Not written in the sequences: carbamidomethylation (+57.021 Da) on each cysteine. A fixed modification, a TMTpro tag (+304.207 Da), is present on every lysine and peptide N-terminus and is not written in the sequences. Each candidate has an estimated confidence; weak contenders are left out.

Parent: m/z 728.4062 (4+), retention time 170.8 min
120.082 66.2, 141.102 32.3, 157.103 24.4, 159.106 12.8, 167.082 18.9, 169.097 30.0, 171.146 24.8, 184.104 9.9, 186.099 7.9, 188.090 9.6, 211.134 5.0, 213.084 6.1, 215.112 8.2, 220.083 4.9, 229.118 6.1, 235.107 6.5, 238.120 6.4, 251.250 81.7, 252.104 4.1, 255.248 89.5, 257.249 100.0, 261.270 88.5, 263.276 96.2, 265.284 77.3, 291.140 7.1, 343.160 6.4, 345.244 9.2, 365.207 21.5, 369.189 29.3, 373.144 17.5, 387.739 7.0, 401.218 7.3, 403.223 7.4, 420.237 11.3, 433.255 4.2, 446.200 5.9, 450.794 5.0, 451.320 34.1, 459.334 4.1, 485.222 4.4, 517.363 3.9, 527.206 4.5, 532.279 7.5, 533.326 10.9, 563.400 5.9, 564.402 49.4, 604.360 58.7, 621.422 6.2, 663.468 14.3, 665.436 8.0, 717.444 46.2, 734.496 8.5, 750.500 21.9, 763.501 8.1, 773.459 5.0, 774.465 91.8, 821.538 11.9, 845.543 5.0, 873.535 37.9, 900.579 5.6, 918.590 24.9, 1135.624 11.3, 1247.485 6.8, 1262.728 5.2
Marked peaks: y1 +K = 451.320; y2 +L = 564.402; y3 +V = 663.468; y4 +S = 750.500; y5 +A = 821.538; y6 +P = 918.590; b1 +D = 420.237; b2 +I = 533.326; b3 +A = 604.360; b4 +L = 717.444; b5 +G = 774.465; b6 +V = 873.535; b8 +FD = 1135.624; y6-H2O = 900.579; y6-H2O++ = 450.794; a6 = 845.543; imm F = 120.082
Assignment: DIALGVFDVVVTDPSCPASVLK
Probability correct: 99%
Lower-ranked matches: none in contention
Modifications: only the fixed ones
Elemental formula: C119[13C]14H218N26[15N]4O39S
Theoretical neutral mass: 2909.6069 Da
Error: -3.9 ppm
Matched intensity: 35%

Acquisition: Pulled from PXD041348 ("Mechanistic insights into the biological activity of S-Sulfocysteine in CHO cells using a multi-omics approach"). Taxonomy: Cricetulus griseus. The study examines how S-sulfocysteine, a cysteine derivative used in feeds, is taken up and metabolized by antibody-producing CHO-K1 GS cells during a fed-batch process. Cells fed cysteine or S-sulfocysteine were sampled over culture days for metabolomics and TMT-based proteomics. These runs are high-pH fractions of one TMT-multiplexed day-10 proteome sample. The sample: run type: fraction series; strain: CHO-K1 GS; material: cells; extract: tryptic peptides, high pH reversed-phase fraction; fraction: fraction 3. Cleaved with trypsin. Data were collected on timsTOF Pro.